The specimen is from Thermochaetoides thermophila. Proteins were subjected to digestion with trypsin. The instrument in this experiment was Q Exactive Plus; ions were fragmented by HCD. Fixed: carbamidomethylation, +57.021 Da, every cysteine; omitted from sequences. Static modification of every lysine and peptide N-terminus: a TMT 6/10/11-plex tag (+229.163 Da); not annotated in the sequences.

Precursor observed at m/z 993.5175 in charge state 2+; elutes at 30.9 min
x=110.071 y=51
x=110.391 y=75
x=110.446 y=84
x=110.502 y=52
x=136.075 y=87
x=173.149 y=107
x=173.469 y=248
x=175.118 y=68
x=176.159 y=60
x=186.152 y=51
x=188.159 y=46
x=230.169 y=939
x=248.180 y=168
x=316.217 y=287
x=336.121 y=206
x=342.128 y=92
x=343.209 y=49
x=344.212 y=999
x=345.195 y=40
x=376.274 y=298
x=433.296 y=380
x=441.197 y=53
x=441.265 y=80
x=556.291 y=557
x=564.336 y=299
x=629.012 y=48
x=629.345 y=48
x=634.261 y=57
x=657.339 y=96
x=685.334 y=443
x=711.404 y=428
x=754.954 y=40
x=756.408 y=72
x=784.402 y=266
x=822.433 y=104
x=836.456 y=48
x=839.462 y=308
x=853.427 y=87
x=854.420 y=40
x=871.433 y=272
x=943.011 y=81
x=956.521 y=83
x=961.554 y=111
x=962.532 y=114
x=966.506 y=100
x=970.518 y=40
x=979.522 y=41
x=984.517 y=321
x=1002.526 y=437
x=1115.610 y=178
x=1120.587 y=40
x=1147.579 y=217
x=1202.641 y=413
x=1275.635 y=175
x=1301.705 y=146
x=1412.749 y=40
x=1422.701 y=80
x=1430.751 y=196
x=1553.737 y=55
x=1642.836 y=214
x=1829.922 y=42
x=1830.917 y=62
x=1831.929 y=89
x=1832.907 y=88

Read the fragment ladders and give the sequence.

In neutral form, the 2+ precursor at m/z 993.5175 has a mass of 1985.020 Da.

y series | from C-terminus | start H2O + H+ (19.018):
y1 376.274: +357.256 = K(+229.16)
y2 433.296: +57.022 = G
y3 564.336: +131.040 = M
y4 711.404: +147.068 = F
y5 839.462: +128.058 = Q
y6 1002.526: +163.064 = Y
y7 1115.610: +113.084 = L/I
y8 1202.641: +87.031 = S
y9 1301.705: +99.064 = V
y10 1430.751: +129.046 = E
y12 1642.836: +212.085 = a gap that may be D + P (this step gives no order)
Taking the last y ion from MH+ leaves 343.19 = N with the terminal +229.16

Starting from a proton (1.007), the b series reads from the N-terminus:
b1 344.212: +343.205 = N with the terminal +229.16
b2 441.265: +97.053 = P
b3 556.291: +115.026 = D
b4 685.334: +129.043 = E
b5 784.402: +99.068 = V
b6 871.433: +87.031 = S
b7 984.517: +113.084 = L/I
b8 1147.579: +163.062 = Y
b9 1275.635: +128.056 = Q
b10 1422.701: +147.066 = F
b11 1553.737: +131.036 = M
Taking water and the last b ion from MH+ leaves 414.28 = a gap that may be G + K(+229.16) (this step gives no order)

The sequence assigned to this spectrum is NPDEVSLYQFMGK, and its computed mass is 1985.033 Da. Telling L from I takes more than these masses.

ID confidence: 99%
Fragment annotation:
imm(Y)	136.075
tag ion	230.169
a1	316.217
internal PDE	342.128
b1	344.212
y1	376.274
y2	433.296
internal PDEV	441.197
b2	441.265
b3	556.291
y3	564.336
a4	657.339
b4	685.334
y4	711.404
a5	756.408
b5	784.402
y5-NH3	822.433
y5	839.462
b6-H2O	853.427
b6	871.433
a7	956.521
b7-H2O	966.506
b7	984.517
y6	1002.526
y7	1115.610
b8	1147.579
y8	1202.641
b9	1275.635
y9	1301.705
y10-H2O	1412.749
b10	1422.701
y10	1430.751
b11	1553.737
y12	1642.836